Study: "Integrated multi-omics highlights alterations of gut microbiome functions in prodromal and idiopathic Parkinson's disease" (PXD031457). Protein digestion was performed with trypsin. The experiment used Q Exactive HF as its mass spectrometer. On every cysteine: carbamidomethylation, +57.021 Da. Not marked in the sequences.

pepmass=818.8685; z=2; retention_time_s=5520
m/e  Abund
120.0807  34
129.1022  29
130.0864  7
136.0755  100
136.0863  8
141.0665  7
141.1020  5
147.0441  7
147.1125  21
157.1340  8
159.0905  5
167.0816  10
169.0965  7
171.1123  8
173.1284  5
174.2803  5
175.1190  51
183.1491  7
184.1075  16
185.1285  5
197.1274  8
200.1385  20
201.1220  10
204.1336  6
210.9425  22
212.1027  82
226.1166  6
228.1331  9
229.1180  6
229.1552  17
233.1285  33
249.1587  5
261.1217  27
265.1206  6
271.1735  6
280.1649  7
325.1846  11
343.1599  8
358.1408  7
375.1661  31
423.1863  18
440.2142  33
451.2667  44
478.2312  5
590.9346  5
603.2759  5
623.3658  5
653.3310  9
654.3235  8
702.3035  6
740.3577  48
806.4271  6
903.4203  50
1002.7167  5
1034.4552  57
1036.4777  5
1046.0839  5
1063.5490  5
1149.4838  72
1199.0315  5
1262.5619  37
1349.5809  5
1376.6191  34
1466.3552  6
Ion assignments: {"y(1) +R": 175.12, "y(3) +YL": 451.27, "y(5) +SD": 653.33, "y(6) +S": 740.36, "y(7) +Y": 903.42, "y(8) +M": 1034.46, "y(9) +D": 1149.48, "y(10) +L": 1262.56, "y(11) +N": 1376.62, "b(2) +YP": 261.12, "b(3) +N": 375.17, "b(5) +LD": 603.28, "y(2)-NH3": 271.17, "b(3)-NH3": 358.14, "a(2)": 233.13, "internal-PN-CO": 184.11, "internal-NL-CO": 200.14, "internal-LD-CO": 201.12, "internal-PN": 212.10, "internal-NL": 228.13, "internal-LD": 229.12, "internal-PNL": 325.18, "internal-NLD": 343.16, "internal-PNLD": 440.21, "imm. Y": 136.08}
Call: YPNLDMYSSDYLR, secure
PTMs: none | Calculated monoisotopic mass: 1635.7239 Da | Mass error: -0.9 ppm | Bond coverage: 9 of 12 | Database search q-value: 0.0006 | Neutral mass: 1635.722 Da